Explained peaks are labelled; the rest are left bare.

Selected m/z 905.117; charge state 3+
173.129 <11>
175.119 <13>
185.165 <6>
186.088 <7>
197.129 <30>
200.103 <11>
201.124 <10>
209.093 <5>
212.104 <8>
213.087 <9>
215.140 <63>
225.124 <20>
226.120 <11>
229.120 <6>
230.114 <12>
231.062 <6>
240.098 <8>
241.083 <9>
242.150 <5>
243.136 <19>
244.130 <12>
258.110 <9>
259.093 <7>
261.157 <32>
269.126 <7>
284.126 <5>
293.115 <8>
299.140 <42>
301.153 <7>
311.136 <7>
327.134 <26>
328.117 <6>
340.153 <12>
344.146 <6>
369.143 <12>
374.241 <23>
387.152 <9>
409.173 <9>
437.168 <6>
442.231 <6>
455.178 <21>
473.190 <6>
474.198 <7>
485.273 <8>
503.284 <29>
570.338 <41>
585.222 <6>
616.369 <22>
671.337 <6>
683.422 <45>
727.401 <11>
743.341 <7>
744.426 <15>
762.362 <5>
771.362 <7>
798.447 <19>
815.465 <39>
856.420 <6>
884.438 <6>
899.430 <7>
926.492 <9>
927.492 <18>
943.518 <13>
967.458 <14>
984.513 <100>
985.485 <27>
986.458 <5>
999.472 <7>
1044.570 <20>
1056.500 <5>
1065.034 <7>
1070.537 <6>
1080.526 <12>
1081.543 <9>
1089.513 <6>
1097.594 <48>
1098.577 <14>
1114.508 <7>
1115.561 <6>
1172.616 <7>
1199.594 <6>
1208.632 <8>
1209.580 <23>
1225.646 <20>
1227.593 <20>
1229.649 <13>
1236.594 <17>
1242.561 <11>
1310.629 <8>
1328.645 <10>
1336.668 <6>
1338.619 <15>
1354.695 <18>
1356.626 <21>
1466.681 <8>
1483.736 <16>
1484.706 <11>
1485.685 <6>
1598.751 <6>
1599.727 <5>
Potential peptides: unassigned

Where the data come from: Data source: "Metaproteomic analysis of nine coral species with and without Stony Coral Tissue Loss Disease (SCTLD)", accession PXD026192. Sample conditions: organism: Pseudodiploria clivosa; material: coral nubbin (tissue with skeleton). Enzyme used for proteolysis: trypsin. Analysis was carried out on Orbitrap Fusion Lumos.